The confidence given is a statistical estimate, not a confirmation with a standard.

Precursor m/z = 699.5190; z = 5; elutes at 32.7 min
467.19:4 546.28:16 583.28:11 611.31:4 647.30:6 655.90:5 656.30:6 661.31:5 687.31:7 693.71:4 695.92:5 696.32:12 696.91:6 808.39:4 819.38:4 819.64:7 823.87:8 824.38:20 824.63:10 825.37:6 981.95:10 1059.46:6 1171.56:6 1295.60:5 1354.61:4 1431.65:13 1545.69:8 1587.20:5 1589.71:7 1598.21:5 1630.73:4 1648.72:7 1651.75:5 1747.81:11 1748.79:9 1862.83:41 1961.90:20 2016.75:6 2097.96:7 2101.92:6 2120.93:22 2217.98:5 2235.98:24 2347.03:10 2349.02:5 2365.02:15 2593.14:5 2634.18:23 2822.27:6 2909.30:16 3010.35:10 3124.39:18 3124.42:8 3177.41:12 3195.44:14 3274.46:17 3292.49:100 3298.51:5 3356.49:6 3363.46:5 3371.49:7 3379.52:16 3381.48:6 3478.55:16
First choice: NSPANTSTKDLENC[Carbamidomethyl]VDVSEHQ[Deamidated]EKTFDHFSR (0.65); NSPANTSTKDLEN[Deamidated]C[Carbamidomethyl]VDVSEHQEKTFDHFSR (0.20)
Peaks accounted for (best match):
467.19 4 b5-NH3
546.28 16 y4
583.28 11 y14+++
611.31 4 ?
647.30 6 ?
655.90 5 ?
656.30 6 ?
661.31 5 y5
687.31 7 ?
693.71 4 ?
695.92 5 precursor-H2O^5
696.32 12 ?
696.91 6 ?
808.39 4 y6
819.38 4 ?
819.64 7 ?
823.87 8 ?
824.38 20 ?
824.63 10 ?
825.37 6 ?
981.95 10 ?
1059.46 6 ?
1171.56 6 ?
1295.60 5 y10
1354.61 4 ?
1431.65 13 ?
1545.69 8 ?
1587.20 5 ?
1589.71 7 y27-NH3++
1598.21 5 y27++
1630.73 4 y13-H2O
1648.72 7 y13
1651.75 5 ?
1747.81 11 y14
1748.79 9 ?
1862.83 41 y15
1961.90 20 y16
2016.75 6 ?
2097.96 7 ?
2101.92 6 ?
2120.93 22 ?
2217.98 5 y18-H2O
2235.98 24 y18
2347.03 10 y19-H2O
2349.02 5 ?
2365.02 15 y19
2593.14 5 y21
2634.18 23 ?
2822.27 6 y23
2909.30 16 y24
3010.35 10 y25
3124.39 18 y26
3124.42 8 ?
3177.41 12 y27-H2O
3195.44 14 y27
3274.46 17 y28-H2O
3292.49 100 y28
3298.51 5 ?
3356.49 6 ?
3363.46 5 ?
3371.49 7 ?
3379.52 16 y29
3381.48 6 ?
3478.55 16 ?

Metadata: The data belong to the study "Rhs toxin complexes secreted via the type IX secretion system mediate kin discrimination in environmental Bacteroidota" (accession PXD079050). Sample from Chryseobacterium nematophagum. Sample conditions: material: culture supernatant (secreted proteins); genotype: wild type; time: overnight culture; extract: TCA precipitation. Cleaved with trypsin. MS instrument: timsTOF HT.